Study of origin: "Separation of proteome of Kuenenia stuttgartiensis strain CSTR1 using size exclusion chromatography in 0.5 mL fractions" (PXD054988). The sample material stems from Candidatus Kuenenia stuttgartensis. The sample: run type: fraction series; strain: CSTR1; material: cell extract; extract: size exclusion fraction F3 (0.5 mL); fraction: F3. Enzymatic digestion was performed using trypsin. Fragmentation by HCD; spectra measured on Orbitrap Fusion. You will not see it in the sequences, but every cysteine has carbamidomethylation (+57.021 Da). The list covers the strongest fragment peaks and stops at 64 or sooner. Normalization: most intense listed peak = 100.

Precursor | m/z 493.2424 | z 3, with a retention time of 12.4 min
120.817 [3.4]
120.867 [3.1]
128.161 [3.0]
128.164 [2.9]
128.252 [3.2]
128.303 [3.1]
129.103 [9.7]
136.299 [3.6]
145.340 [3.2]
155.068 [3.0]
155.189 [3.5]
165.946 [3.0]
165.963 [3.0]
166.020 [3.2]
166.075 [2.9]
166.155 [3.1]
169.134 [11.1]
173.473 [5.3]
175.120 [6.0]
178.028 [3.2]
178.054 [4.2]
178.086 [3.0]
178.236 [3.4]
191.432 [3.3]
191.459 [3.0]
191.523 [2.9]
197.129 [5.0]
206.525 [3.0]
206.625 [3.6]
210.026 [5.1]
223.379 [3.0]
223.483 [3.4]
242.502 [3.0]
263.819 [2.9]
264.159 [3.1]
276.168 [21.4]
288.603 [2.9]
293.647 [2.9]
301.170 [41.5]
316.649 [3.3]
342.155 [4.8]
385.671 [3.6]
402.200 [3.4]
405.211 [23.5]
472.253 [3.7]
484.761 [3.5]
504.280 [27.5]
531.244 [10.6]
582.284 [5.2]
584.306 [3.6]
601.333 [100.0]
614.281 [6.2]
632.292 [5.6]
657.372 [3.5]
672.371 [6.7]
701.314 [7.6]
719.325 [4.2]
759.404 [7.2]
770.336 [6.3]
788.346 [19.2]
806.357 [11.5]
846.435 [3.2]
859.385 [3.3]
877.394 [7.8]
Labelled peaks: y1 175.120, y2 276.168, y3 405.211, y4 504.280, y5 601.333, y5++ 301.170, y6 672.371, y7 759.404, y8 846.435, b4 402.200, b5 531.244, b6 632.292, b6++ 316.649, b7 719.325, b8 806.357, b9 877.394, y5-NH3 584.306, b6-H2O 614.281, b7-H2O 701.314, b8-H2O 788.346, b9-H2O 859.385, PV-CO internal 169.134, PV internal 197.129
Leading candidate: KSGEETSSAPVETR
ID confidence: 99%
Other candidates: none close
Calculated monoisotopic mass: 1476.7056 Da
Explained intensity: 70%
Cleavages seen: 10 of 13
Taxon: Kuenenia stuttgartiensis
Observed mass: 1476.705 Da